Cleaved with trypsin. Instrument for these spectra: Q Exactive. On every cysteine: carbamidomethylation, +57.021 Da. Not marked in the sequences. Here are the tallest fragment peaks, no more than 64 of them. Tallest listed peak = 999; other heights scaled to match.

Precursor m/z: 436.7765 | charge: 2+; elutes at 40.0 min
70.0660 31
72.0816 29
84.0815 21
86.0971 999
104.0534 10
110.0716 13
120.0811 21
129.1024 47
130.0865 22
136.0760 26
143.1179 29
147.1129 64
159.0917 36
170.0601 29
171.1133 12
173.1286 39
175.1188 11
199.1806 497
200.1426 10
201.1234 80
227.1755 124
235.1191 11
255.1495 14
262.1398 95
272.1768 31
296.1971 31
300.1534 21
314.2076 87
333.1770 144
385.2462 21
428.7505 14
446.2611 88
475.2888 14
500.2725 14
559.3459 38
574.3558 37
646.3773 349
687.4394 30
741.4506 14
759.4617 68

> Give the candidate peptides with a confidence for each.
LLSLIADK (0.99)

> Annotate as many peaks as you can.
imm. L/I = 86.0971, a2 = 199.1806, y6 = 646.3773, y3 = 333.1770, b2 = 227.1755, y2 = 262.1398, y4 = 446.2611, b3 = 314.2076, LS internal = 201.1234, y7 = 759.4617, y1 = 147.1129, y1-H2O = 129.1024, LS-CO internal = 173.1286, y5 = 559.3459, b3-H2O = 296.1971, y1-NH3 = 130.0865, IAD internal = 300.1534, SLIA internal = 385.2462, imm. K-NH3 = 84.0815, y7-H2O = 741.4506

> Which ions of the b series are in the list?
b2 and b3.

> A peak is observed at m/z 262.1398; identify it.
For m/z 262.1398, the assignment is y2: the last 2 residues (DK), charge 1+.

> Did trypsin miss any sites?
None were missed.